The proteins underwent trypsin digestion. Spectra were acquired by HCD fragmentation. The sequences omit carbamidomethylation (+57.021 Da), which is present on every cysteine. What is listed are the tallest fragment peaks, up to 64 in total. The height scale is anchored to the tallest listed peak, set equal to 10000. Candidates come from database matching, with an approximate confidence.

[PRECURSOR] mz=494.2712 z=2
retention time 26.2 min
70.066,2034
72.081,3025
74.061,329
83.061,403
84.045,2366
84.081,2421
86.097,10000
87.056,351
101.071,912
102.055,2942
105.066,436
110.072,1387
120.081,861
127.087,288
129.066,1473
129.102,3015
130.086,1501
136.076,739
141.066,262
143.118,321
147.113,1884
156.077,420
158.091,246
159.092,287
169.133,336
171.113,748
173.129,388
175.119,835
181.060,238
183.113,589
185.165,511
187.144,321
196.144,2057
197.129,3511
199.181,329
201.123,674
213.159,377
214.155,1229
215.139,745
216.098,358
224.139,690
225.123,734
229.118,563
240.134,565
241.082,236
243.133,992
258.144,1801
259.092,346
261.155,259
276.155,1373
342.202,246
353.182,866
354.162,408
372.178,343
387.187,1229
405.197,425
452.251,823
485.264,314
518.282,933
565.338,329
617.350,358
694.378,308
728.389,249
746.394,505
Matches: {"QIEVLEEK": "almost certain"}
Modified residues: none
Molecular formula: C43H74N10O16
Monoisotopic mass: 986.5284 Da
Mass error: -0.6 ppm
Share of listed intensity explained: 69%
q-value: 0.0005
Precursor neutral mass: 986.528 Da
Fragment annotation:
mz,ion
72.08,imm(V)
84.05,imm(E-18)
84.08,imm(K-17)
86.10,imm(L/I)
101.07,a1
102.06,imm(E)
129.10,y1-18
130.09,y1-17
147.11,y1
185.17,internal VL-28
201.12,internal EV-28
213.16,internal VL
214.16,a2
215.14,internal IE-28
224.14,b2-18
225.12,b2-17
229.12,internal EV
241.08,internal EE-18
243.13,internal IE
258.14,y2-18
259.09,internal EE
276.16,y2
342.20,internal IEV
353.18,b3-18
354.16,b3-17
372.18,internal LEE
387.19,y3-18
405.20,y3
452.25,b4-18
485.26,precursor-18^2+
518.28,y4
565.34,b5-18
617.35,y5
694.38,b6-18
728.39,y6-18
746.39,y6